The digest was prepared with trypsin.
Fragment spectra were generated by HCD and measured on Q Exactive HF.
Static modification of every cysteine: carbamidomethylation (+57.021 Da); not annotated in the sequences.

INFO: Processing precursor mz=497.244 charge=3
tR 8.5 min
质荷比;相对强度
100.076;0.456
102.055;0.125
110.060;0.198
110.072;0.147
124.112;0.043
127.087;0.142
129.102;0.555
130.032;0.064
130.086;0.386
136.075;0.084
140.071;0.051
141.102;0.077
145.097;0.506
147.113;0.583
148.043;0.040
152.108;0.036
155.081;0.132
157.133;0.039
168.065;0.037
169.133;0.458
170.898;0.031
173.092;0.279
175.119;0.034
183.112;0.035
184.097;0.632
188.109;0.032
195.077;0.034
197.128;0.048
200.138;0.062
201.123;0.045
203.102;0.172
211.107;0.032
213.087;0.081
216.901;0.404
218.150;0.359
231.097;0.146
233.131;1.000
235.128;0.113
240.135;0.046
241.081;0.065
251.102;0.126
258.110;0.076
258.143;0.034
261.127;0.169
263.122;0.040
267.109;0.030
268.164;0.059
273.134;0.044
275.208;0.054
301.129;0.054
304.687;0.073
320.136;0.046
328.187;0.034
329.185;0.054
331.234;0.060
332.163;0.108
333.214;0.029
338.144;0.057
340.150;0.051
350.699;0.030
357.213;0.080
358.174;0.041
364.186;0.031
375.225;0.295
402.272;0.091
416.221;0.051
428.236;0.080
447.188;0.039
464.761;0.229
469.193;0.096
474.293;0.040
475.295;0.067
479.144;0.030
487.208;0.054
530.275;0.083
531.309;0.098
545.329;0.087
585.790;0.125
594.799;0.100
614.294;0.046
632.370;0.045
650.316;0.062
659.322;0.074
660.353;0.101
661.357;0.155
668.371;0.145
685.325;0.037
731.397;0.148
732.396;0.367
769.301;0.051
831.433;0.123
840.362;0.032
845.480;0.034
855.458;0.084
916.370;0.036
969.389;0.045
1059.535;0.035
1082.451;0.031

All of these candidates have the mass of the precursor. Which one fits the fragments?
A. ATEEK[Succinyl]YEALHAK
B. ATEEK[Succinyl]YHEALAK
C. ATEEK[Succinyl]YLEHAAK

(B)

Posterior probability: 90%
Assigned peaks: 147.113 is y_1; 218.150 is y_2; 331.234 is y_3; 402.272 is y_4; 531.309 is y_5; 668.371 is y_6; 831.433 is y_7; 416.221 is y_7++; 1059.535 is y_8; 530.275 is y_8++; 594.799 is y_9++; 659.322 is y_10++; 173.092 is b_2; 129.102 is y_1-H2O; 130.086 is y_1-NH3; 200.138 is y_2-H2O; 201.123 is y_2-NH3; 585.790 is y_9-H2O++; 650.316 is y_10-H2O++; 155.081 is b_2-H2O; 145.097 is a_2; 320.136 is internal-HEA-H2O; 338.144 is internal-HEA; 102.055 is imm(E); 110.072 is imm(H); 136.075 is imm(Y)